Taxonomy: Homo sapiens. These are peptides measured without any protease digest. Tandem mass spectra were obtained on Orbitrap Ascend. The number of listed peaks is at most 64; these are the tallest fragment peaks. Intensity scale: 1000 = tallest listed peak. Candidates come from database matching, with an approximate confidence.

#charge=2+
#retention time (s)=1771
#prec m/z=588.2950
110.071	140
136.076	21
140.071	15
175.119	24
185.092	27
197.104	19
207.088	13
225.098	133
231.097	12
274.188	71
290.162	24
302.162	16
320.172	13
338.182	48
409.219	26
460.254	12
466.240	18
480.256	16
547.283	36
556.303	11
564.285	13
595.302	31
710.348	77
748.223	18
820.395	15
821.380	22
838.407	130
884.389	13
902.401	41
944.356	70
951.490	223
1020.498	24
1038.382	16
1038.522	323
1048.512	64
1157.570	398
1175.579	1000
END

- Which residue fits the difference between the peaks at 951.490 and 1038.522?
  The two peaks differ by 87.032; this matches serine (S), residue mass 87.032.

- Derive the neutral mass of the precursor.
  A neutral mass of 1174.575 Da follows from (m/z − 1.00728) × 2.

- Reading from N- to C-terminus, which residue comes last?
  Arginine, written R.

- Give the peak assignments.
  110.071 = Imm-H; 136.076 = Imm-Y; 175.119 = y1+; 197.104 = a2+; 207.088 = b2-H2O+; 225.098 = b2+; 274.188 = y2+; 320.172 = b3-H2O+; 338.182 = b3+; 460.254 = y4+; 466.240 = b4+; 547.283 = y5+; 710.348 = y6+; 820.395 = y7-H2O+; 821.380 = y7-NH3+; 838.407 = y7+; 884.389 = b8-H2O+; 902.401 = b8+; 951.490 = y8+; 1038.522 = y9+; 1175.579 = parent+

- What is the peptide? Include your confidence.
  HSIQYSGEVR
Conf.: confident, 99%
Other candidates: none found